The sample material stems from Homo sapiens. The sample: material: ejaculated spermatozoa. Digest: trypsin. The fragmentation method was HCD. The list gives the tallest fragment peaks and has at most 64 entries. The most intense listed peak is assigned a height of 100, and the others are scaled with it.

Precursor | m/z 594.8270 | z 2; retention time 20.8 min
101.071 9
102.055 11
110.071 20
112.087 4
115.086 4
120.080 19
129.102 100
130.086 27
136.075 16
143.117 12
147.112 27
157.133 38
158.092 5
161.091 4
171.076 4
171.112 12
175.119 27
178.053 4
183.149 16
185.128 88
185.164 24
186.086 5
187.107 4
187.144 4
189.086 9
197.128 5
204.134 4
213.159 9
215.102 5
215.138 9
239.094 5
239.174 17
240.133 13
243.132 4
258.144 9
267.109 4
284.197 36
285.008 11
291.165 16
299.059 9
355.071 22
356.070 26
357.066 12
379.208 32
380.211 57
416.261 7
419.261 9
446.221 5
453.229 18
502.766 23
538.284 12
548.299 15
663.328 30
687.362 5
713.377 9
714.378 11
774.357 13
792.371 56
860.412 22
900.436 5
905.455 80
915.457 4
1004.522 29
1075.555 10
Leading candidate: LAVLEDEKSGK - 99%
Formula: C51H89N13O19 | Calculated mass: 1187.6398 Da | Explained intensity: 64% | Backbone bonds with an ion: 10 of 10 | Taxon: Homo sapiens
What each peak is:
y1-H2O: 129.10
b2: 185.13
y8: 905.46
y7: 792.37
a2: 157.13
b3: 284.20
y6: 663.33
y9: 1004.52
y1: 147.11
y1-NH3: 130.09
internal VL-CO: 185.16
y9²⁺: 502.77
y8²⁺: 453.23
y3: 291.17
y5: 548.30
internal EK-H2O: 240.13
y7-H2O: 774.36
internal AV-CO: 143.12
internal AV: 171.11
y10²⁺: 538.28
immonium E: 102.06
y10: 1075.56
internal VL: 213.16
internal EK: 258.14
y4: 419.26
internal LE-CO: 215.14
y2: 204.13
y2-NH3: 187.11
internal LE: 243.13